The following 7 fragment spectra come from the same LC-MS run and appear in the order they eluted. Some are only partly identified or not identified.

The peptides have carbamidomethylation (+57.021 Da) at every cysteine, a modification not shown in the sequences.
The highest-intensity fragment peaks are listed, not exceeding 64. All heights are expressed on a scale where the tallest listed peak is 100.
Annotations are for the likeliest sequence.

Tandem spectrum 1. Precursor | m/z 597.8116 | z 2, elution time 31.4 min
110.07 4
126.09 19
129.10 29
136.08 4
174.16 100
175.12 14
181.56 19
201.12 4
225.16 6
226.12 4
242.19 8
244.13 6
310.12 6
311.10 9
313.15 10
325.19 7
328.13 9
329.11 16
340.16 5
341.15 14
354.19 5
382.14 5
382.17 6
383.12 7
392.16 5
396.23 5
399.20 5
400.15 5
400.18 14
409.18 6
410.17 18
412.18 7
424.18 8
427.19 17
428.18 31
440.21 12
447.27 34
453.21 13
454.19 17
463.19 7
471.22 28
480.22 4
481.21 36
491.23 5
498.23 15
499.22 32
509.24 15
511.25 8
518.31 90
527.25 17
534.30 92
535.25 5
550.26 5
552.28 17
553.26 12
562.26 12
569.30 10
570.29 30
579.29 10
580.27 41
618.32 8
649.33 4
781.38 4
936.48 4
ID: no confident match
Measured neutral mass: 1193.609 Da

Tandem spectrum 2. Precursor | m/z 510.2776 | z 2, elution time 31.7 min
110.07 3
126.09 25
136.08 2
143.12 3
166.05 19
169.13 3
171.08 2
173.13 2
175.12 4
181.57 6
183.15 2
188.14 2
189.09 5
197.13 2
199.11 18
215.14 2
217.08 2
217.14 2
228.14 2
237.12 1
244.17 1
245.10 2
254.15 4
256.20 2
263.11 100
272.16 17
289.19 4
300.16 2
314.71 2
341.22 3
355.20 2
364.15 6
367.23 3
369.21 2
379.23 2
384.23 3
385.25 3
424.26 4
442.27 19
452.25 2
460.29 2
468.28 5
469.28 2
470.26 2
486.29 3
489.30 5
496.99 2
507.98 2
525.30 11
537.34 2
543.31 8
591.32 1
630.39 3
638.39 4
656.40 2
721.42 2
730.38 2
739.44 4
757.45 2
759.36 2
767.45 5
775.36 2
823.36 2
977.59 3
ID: no peptide assigned
Measured neutral mass: 1018.541 Da

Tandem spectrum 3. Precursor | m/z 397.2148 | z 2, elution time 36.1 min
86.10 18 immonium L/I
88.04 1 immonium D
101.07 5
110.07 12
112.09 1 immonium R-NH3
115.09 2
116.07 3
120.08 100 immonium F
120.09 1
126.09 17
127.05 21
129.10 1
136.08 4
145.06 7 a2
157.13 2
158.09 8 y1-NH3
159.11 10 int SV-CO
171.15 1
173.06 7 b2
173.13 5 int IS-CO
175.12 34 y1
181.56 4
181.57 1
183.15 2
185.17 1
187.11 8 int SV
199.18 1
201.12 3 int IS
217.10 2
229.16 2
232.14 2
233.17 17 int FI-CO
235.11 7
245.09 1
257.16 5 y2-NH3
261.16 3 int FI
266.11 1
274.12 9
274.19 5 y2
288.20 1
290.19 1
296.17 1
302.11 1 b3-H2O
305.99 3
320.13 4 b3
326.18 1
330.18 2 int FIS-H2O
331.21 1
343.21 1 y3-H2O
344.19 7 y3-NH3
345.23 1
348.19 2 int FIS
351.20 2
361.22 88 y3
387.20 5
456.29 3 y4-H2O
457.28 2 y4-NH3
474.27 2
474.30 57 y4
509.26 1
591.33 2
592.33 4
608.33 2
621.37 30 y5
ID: GDFISVR
Chance of being right: 90%
Could also be: none found
Monoisotopic mass: 792.4130 Da; Matched intensity: 76%; Bond coverage: 5 of 6; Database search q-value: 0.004; From protein: U3 small nucleolar ribonucleoprotein protein IMP4 (IMP4, P53941); Taxon: Saccharomyces cerevisiae; Measured neutral mass: 792.415 Da

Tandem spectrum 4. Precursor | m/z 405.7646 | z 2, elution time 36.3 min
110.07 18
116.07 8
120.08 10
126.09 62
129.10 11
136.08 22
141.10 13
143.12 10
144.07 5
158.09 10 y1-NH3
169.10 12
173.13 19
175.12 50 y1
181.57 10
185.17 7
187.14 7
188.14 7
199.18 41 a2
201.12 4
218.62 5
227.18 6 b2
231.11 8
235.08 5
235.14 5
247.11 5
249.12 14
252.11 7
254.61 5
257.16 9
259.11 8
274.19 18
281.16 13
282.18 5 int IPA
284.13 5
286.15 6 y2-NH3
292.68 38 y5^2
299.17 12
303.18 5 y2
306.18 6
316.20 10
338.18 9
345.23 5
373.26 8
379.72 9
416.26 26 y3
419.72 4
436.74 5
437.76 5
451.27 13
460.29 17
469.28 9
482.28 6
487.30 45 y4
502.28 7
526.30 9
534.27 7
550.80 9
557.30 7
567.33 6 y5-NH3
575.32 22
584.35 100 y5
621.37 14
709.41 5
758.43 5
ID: IIPALQR
Chance of being right: 90%
Could also be: none found
Monoisotopic mass: 809.5123 Da; Matched intensity: 39%; Bond coverage: 5 of 6; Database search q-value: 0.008; From protein: Protein ICE2 (ICE2, P40499); Taxon: Saccharomyces cerevisiae; Measured neutral mass: 809.515 Da

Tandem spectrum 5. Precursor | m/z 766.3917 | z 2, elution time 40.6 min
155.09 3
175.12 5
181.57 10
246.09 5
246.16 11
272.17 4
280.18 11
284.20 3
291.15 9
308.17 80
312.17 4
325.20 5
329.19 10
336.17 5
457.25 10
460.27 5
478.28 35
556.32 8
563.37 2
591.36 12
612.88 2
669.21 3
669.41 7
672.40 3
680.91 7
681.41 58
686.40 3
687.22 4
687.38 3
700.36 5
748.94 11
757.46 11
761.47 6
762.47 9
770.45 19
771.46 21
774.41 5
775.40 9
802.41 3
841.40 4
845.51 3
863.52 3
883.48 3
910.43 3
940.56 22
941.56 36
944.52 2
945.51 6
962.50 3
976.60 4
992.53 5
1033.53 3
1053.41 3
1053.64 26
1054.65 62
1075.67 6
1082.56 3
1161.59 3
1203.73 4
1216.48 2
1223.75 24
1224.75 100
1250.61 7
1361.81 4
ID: unknown
Measured neutral mass: 1530.769 Da

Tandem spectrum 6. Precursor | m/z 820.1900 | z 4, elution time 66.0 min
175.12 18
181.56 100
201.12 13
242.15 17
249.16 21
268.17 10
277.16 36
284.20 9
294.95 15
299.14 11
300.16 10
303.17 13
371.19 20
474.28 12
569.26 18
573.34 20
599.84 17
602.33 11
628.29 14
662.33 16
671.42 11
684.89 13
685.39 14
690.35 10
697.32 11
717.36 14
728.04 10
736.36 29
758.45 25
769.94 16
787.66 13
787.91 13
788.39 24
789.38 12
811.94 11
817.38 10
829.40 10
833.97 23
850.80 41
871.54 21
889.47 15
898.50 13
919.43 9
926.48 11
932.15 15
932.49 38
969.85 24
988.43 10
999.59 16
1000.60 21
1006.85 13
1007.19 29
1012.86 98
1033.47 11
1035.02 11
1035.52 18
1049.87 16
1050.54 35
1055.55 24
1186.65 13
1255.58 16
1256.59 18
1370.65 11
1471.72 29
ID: no peptide assigned
Measured neutral mass: 3276.731 Da

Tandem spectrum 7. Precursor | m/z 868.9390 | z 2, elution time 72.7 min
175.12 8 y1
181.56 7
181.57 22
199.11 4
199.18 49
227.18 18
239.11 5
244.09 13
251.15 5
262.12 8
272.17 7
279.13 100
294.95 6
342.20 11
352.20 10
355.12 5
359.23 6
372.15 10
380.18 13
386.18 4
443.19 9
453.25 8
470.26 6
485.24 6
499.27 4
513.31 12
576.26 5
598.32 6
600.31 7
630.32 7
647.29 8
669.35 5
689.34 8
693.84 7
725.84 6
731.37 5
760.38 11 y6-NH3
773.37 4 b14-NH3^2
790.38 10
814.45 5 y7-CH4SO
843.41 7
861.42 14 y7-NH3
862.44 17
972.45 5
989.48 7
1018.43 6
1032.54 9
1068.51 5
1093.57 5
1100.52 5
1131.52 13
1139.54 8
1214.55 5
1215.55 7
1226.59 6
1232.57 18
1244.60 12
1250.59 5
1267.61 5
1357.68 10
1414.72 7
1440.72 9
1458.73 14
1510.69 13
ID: K(ac)GISDSQTTVREAM(ox)R
Chance of being right: 60%
Could also be: none found
Measured neutral mass: 1735.863 Da

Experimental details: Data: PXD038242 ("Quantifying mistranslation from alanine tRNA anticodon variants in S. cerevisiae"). organism=Saccharomyces cerevisiae. Bead-beating lysis, reduction/alkylation, LysC digestion (or Sulfo-NHS acetylation plus trypsin for Lys variants), C18 stage-tip desalting; C18 nanoLC 95-min gradient, Orbitrap Eclipse data-dependent HCD MS/MS. Conditions of this sample: material: cells; medium: medium lacking leucine and uracil. The digestion used trypsin. Mass spectrometer Orbitrap Eclipse, fragmentation HCD.